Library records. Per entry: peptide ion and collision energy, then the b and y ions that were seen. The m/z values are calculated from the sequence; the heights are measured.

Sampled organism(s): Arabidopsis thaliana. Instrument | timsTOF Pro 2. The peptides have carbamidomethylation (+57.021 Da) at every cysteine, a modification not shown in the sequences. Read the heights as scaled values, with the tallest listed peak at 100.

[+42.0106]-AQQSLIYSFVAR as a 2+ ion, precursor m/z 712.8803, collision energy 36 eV
242.114	72 = b2
345.224	44 = y3
370.172	65 = b3
457.204	39 = b4
492.293	52 = y4
570.288	56 = b5
579.325	31 = y5
683.372	59 = b6
742.388	60 = y6
855.472	100 = y7
968.556	49 = y8
1055.588	35 = y9
1183.647	23 = y10

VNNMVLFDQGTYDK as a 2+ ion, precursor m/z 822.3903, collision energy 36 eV
214.119	100 = b2
425.203	41 = y3
459.202	75 = b4
558.270	80 = b5
583.272	59 = y5
711.331	58 = y6
818.423	60 = b7
826.358	54 = y7
973.426	89 = y8
1061.508	49 = b9
1086.510	65 = y9
1185.579	61 = y10

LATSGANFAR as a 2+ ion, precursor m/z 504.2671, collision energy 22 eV
393.224	35 = y3
507.267	58 = y4
578.305	60 = y5
635.326	68 = y6
722.358	48 = y7
823.406	100 = y8
894.443	43 = y9

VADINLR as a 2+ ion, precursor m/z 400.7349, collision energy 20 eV
288.203	39 = y2
402.246	38 = y3
515.330	38 = y4
630.357	100 = y5
701.394	73 = y6